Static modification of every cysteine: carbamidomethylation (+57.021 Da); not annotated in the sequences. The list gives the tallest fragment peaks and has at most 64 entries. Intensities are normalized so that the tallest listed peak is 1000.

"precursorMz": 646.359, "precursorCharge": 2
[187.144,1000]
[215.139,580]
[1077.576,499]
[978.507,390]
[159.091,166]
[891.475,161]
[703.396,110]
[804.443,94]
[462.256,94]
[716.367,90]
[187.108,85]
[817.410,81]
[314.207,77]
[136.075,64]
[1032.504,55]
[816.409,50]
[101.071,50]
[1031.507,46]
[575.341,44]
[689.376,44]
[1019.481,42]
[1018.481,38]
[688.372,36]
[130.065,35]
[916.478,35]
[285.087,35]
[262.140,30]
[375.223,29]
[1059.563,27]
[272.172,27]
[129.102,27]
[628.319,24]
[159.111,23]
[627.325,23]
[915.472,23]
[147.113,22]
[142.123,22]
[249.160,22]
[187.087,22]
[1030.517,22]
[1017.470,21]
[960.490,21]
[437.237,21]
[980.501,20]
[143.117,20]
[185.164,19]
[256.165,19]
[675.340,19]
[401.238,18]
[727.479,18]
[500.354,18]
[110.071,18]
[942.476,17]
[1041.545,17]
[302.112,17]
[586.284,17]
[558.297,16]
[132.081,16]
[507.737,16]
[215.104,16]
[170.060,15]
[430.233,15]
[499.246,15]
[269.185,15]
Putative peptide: TIVSSTGALSLDK (prob. 0.99)
Mods: none | Formula: C55H98N14O21 | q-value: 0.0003 | Precursor neutral mass: 1290.703 Da | Stretches of unproven order: T1-I2, G7-A8
Interpreted peaks:
129.102: y(1)-H2O
147.113: y(1)
159.111: internal-VS-CO
187.108: internal-VS
187.144: a(2)
215.139: b(2)
262.140: y(2)
314.207: b(3)
375.223: y(3)
401.238: b(4)
437.237: y(9)-H2O^2
462.256: y(4)
575.341: y(5)
703.396: y(7)
804.443: y(8)
891.475: y(9)
960.490: y(10)-H2O
978.507: y(10)
1059.563: y(11)-H2O
1077.576: y(11)

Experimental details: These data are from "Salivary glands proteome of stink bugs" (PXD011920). The sample: material: salivary glands (mature females); extract: soluble protein, trypsin digest. Peptides were generated by digestion with trypsin. The instrument used was Q Exactive Plus.